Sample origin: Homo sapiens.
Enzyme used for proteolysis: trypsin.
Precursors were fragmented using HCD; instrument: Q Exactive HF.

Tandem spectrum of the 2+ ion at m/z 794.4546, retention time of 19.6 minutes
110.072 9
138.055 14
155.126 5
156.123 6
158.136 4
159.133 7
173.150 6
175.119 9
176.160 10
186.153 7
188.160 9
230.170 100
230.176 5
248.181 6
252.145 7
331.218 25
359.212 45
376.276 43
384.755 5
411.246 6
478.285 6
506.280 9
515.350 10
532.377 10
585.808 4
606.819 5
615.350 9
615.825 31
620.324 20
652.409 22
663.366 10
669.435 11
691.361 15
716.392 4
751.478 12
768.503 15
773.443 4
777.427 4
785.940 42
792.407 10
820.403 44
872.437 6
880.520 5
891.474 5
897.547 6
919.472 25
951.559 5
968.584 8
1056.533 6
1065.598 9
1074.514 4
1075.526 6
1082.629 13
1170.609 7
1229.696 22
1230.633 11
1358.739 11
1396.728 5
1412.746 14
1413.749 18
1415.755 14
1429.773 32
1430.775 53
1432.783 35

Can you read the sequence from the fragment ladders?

Precursor m/z = 794.4546, charge = 2+, neutral mass = 1586.895 Da.

For the y series, read from the C-terminus and start from water plus a proton (19.018):
y1 376.276: +357.258 = K(+229.16)
y2 532.377: +156.101 = R
y3 669.435: +137.058 = H
y4 768.503: +99.068 = V
y5 897.547: +129.044 = E
y6 968.584: +71.037 = A
y7 1082.629: +114.045 = N
y8 1229.696: +147.067 = F
From the last y ion to the intact peptide (MH+): 358.21 = E with the terminal +229.16

The b-ion series, read from the N-terminus, with a start of 1.007 (one proton):
b1 359.212: +358.205 = E with the terminal +229.16
b2 506.280: +147.068 = F
b3 620.324: +114.044 = N
b4 691.361: +71.037 = A
b5 820.403: +129.042 = E
b6 919.472: +99.069 = V
b7 1056.533: +137.061 = H
The whole peptide (MH+ - H2O) lies 513.36 above the last b ion, matching a gap that fits K(+229.16) + R (order open)

(tmt)-EFNAEVHRK(tmt), calculated mass 1586.893 Da, is the peptide that was matched.

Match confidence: confident
Fragment assignments:
imm. H	110.072
tag ion	230.170
a1+	331.218
b1+	359.212
y1+	376.276
y4++	384.755
a2+	478.285
b2+	506.280
y2-NH3+	515.350
y2+	532.377
b8++	606.819
y8++	615.350
b3+	620.324
y3-NH3+	652.409
a4+	663.366
y3+	669.435
b4+	691.361
y4-NH3+	751.478
y4+	768.503
prec-NH3++	785.940
a5+	792.407
b5+	820.403
y5-NH3+	880.520
a6+	891.474
y5+	897.547
b6+	919.472
y6-NH3+	951.559
y6+	968.584
b7+	1056.533
y7-NH3+	1065.598
y7+	1082.629
y8+	1229.696